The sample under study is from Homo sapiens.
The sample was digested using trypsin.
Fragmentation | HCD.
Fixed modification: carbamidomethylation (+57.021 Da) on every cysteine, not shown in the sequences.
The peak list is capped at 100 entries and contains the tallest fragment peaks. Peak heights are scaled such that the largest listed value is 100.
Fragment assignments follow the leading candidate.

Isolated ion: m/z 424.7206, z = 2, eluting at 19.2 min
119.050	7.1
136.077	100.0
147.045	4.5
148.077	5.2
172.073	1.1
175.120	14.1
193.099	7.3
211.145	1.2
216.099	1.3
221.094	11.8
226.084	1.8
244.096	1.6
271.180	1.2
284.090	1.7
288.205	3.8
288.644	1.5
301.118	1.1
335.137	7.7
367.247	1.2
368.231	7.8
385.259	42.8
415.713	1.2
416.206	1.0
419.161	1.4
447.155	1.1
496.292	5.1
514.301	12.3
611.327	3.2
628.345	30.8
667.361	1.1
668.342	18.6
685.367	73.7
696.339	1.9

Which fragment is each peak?
175.120 = y1 | 288.205 = y2 | 385.259 = y3 | 514.301 = y4 | 628.345 = y5 | 685.367 = y6 | 221.094 = b2 | 335.137 = b3 | 271.180 = y2-NH3 | 367.247 = y3-H2O | 368.231 = y3-NH3 | 496.292 = y4-H2O | 667.361 = y6-H2O | 668.342 = y6-NH3 | 447.155 = b4-NH3 | 193.099 = a2 | 415.713 = parent-H2O++ | 416.206 = parent-NH3++ | 172.073 = GN internal | 211.145 = PL internal | 216.099 = NE-CO internal | 226.084 = NE-H2O internal | 244.096 = NE internal | 301.118 = GNE internal | 136.077 = Y immonium

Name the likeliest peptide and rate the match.
1. YGNEPLR	99%

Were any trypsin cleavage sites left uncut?
Missed sites: 0.

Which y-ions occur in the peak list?
y1, y2, y3, y4, y5 and y6.

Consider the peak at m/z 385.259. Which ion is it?
The ion at m/z 385.259 is y3, corresponding to the last 3 residues (PLR), charge 1+.

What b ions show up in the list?
b2 and b3.